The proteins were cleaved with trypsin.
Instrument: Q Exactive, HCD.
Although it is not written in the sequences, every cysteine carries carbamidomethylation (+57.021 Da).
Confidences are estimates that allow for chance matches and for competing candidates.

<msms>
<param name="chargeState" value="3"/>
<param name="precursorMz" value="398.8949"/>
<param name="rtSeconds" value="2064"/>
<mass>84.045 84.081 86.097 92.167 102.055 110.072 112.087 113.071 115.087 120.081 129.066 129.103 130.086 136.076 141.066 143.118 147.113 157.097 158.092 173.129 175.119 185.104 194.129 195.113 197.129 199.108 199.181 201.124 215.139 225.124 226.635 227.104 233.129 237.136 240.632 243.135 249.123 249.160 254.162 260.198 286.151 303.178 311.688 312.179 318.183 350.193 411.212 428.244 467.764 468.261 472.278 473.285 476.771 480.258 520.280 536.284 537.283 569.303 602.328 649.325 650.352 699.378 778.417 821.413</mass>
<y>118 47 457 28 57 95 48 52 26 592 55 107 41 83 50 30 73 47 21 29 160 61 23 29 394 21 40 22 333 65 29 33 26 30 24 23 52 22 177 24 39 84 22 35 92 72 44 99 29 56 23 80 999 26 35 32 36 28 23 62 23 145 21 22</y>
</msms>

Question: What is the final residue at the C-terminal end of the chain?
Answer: Arginine [R].

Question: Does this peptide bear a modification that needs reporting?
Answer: No modifications to list.

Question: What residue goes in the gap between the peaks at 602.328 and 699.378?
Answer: The distance between the peaks is 97.050, which fits the residue mass of proline (P), 97.053.

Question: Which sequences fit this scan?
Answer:
1. ELPRPEGLQR - 0.99

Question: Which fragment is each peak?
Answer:
ion	m/z
imm(E-H2O)	84.045
imm(L/I)	86.097
a1	102.055
imm(R-NH3)	112.087
y1-NH3	158.092
y1	175.119
internal PE-CO	199.108
a2	215.139
b2-H2O	225.124
internal PE	227.104
b2	243.135
internal PR	254.162
y2-NH3	286.151
y2	303.178
y8 3+	318.183
y6 2+	350.193
y7 2+	428.244
y8-H2O 2+	467.764
y8-NH3 2+	468.261
y4	473.285
y8 2+	476.771
internal PRPE	480.258
internal PRPEG	537.283
y5	602.328
y6	699.378